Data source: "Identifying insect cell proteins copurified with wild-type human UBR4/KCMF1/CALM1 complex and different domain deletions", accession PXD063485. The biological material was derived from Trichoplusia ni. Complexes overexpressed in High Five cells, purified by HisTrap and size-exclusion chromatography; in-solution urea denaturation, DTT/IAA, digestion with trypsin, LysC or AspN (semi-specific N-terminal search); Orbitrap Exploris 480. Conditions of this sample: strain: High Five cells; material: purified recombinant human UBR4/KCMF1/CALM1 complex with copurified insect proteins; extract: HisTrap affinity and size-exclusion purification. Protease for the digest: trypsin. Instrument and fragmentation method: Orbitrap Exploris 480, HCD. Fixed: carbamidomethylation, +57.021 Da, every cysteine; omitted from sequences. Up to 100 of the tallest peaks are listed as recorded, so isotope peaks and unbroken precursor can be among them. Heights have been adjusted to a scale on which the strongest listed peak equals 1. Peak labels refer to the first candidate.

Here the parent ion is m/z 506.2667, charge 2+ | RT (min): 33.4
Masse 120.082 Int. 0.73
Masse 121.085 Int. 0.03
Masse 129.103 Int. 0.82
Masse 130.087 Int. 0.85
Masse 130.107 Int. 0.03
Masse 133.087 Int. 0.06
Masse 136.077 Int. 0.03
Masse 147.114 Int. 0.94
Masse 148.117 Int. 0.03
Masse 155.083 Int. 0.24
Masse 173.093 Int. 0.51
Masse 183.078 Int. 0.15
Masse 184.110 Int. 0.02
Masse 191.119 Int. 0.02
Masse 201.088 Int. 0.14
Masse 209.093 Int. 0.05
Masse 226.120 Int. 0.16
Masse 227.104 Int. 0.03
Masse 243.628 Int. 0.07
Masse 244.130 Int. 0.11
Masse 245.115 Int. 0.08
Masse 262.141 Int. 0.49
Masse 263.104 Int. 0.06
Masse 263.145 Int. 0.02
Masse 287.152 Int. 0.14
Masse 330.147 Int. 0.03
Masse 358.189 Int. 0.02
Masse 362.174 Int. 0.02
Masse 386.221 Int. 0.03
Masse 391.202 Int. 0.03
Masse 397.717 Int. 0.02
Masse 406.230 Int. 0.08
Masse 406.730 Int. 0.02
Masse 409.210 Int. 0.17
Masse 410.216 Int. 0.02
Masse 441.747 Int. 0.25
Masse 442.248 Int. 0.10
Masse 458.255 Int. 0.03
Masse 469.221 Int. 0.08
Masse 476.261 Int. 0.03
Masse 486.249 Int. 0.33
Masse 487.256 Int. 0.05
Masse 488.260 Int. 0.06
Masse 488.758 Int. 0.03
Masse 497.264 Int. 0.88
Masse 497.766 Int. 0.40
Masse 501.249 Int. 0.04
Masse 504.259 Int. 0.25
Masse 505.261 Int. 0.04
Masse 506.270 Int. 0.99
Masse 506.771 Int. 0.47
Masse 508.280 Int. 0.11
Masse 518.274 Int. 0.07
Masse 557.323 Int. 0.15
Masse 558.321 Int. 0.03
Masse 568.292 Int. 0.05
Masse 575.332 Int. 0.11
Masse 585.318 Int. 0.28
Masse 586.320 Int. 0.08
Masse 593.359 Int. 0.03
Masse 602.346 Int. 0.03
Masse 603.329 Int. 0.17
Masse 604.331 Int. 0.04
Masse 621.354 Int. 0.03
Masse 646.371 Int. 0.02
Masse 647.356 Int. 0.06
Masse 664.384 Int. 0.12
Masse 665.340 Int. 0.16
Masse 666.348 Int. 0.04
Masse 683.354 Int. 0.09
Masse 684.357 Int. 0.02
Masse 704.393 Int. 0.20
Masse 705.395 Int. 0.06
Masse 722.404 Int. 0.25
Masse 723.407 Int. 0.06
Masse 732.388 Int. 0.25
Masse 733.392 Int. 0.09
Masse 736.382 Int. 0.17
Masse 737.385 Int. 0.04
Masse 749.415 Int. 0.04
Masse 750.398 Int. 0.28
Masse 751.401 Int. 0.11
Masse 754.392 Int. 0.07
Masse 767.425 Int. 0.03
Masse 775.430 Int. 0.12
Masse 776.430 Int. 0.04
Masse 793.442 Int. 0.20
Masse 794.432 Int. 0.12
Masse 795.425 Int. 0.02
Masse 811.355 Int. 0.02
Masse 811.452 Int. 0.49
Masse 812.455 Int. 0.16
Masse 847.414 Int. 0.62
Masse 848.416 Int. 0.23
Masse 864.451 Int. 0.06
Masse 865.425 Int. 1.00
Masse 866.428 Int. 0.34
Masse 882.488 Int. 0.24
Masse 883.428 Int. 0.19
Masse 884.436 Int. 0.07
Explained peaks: y1 +K = 147.114, y2 +D = 262.141, y3 +F = 409.210, y4 +V = 508.280, y5 +R = 664.384, y6 +F = 811.452, y6++ = 406.230, y7 +A = 882.488, y7++ = 441.747, b2 +EA = 201.088, b4 +FR = 504.259, b5 +V = 603.329, b6 +F = 750.398, b7 +D = 865.425, y1-H2O = 129.103, y1-NH3 = 130.087, y2-H2O = 244.130, y2-NH3 = 245.115, y3-H2O = 391.202, y5-H2O = 646.371, y5-NH3 = 647.356, y6-H2O = 793.442, y6-NH3++ = 397.717, b2-H2O = 183.078, b3-H2O = 330.147, b4-H2O = 486.249, b4-H2O++ = 243.628, b5-H2O = 585.318, b6-H2O = 732.388, b7-H2O = 847.414, a2 = 173.093, a4 = 476.261, a5 = 575.332, a6 = 722.404, precursor-H2O++ = 497.264, precursor++ = 506.270, internal FD = 263.104, internal VFD = 362.174, internal RVFD = 518.274, immonium F = 120.082, immonium F 13C = 121.085, y1-H2O 13C = 130.107, y1 13C = 148.117, y2 13C = 263.145, y6++ 13C = 406.730, y3 13C = 410.216, y7++ 13C = 442.248, b4-H2O 13C = 487.256, precursor-H2O++ 13C = 497.766, b4 13C = 505.261, precursor++ 13C = 506.771, b5-H2O 13C = 586.320, b5 13C = 604.331, a6 13C = 723.407, b6-H2O 13C = 733.392, b6 13C = 751.401, y6 13C = 812.455, b7-H2O 13C = 848.416, b7 13C = 866.428
Interpretation: EAFRVFDK (99%)
Calculated monoisotopic mass: 1010.5185 Da
Mass error: +0.3 ppm
Order not shown by the fragments: none